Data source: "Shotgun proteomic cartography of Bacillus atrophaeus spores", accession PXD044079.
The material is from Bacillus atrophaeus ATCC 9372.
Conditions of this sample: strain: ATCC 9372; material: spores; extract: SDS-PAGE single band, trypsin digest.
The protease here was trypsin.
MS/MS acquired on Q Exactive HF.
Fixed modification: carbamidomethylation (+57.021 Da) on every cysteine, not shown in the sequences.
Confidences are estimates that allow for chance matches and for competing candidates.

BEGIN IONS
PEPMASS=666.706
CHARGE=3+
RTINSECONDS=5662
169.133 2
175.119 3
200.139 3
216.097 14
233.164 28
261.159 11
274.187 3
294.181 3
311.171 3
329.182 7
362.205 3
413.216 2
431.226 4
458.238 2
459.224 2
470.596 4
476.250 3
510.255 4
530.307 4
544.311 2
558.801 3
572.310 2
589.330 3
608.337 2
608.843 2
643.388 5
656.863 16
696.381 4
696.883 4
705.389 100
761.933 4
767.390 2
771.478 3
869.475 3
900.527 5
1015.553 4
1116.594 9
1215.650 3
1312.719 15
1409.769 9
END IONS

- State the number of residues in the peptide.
  17 residues in total.

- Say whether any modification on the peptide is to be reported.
  No, none to report.

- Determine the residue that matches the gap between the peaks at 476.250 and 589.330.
  A residue mass of 113.084, that of leucine or isoleucine (L/I), matches the observed gap of 113.080.

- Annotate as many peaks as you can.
  - y1, 175.119
- y4, 530.307
- y5, 643.388
- y6, 771.478
- y7, 900.527
- y8, 1015.553
- y9, 1116.594
- y9++, 558.801
- y10, 1215.650
- y10++, 608.337
- y11, 1312.719
- y11++, 656.863
- y12, 1409.769
- y12++, 705.389
- y13++, 761.933
- y15++, 869.475
- b2, 261.159
- b3, 362.205
- b4, 476.250
- b5, 589.330
- y12-H2O++, 696.381
- y12-NH3++, 696.883
- b4-H2O, 458.238
- b4-NH3, 459.224
- b5-NH3, 572.310
- a2, 233.164
- internal-TN, 216.097
- internal-PPV, 294.181
- internal-LTN-H2O, 311.171
- internal-LTN, 329.182
- internal-PPVTD, 510.255
- y10++ 13C, 608.843

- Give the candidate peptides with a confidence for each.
  FLTNLPPVTDEKIQNLR
Probability correct: 99%
Not ruled out: none

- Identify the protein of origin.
  Spore copper-dependent laccase (Outer coat) (BATR1942_00660, A0ABN3Z8T9), residues 354 to 370.